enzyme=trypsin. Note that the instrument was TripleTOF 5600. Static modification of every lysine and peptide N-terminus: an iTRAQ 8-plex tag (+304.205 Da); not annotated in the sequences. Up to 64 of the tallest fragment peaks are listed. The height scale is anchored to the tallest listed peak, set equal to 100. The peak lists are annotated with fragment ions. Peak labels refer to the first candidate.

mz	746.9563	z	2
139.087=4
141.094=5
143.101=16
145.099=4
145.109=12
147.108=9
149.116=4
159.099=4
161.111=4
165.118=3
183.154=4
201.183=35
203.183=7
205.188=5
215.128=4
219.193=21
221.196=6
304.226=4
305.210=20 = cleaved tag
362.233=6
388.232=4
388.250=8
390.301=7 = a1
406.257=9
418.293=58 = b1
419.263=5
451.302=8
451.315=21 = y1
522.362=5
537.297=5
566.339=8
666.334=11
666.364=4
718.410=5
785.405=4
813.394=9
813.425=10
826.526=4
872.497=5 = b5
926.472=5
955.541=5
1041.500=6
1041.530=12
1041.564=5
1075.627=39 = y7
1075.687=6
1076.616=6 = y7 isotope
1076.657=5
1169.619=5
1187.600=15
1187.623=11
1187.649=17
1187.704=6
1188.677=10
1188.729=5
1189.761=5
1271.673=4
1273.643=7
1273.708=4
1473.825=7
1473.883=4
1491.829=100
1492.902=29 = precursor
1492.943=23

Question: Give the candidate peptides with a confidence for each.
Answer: IPIEDVAK (high, 99%)

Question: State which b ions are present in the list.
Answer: b1 and b5.

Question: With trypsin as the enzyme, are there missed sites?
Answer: No missed cleavages.

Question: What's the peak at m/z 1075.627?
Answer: That's y7 at m/z 1075.627, in other words the last 7 residues (PIEDVAK), charge 1+.